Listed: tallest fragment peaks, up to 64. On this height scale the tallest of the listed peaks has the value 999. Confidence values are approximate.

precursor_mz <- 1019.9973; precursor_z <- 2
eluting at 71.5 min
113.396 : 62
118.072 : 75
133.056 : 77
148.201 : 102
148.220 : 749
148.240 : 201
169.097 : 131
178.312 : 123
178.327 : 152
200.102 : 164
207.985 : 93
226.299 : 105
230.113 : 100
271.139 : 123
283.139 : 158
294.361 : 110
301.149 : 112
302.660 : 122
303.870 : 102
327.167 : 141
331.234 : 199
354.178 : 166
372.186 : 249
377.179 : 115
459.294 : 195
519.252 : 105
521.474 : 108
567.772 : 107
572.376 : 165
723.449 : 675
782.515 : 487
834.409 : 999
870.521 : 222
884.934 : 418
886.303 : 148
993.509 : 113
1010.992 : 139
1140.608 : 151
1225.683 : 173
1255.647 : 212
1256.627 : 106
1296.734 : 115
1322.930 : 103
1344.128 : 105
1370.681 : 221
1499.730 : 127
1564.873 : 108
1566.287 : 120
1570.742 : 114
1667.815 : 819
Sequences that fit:
  AAGATPAEDDENDPLLQALK (confidence 0.99)
Formula: C86H139N23O34 | Calculated mass: 2037.9855 Da | Mass error: -2.7 ppm | Bond coverage: 12 of 19 | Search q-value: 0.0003
Peak annotations: y3 = 331.23, y4 = 459.29, y5 = 572.38, y7 = 782.52, y10 = 1140.61, y11 = 1255.65, y12 = 1370.68, y13 = 1499.73, y14 = 1570.74, y15 = 1667.82, y15(2+) = 834.41, y16(2+) = 884.93, b3 = 200.10, b4 = 271.14, b5 = 372.19, b5-H2O = 354.18, precursor-H2O(2+) = 1010.99, internal PA = 169.10, internal GAT = 230.11, internal AGAT = 301.15, internal GATP = 327.17

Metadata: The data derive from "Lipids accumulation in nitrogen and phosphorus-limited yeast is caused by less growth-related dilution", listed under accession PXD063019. Species listed for the study: Yarrowia lipolytica and Rhodotorula toruloides. Sample details: strain: IFO0880; material: cells; method: label-free data-dependent acquisition, Orbitrap Fusion Lumos. Enzymatic digestion was performed using trypsin. Frag. method: HCD.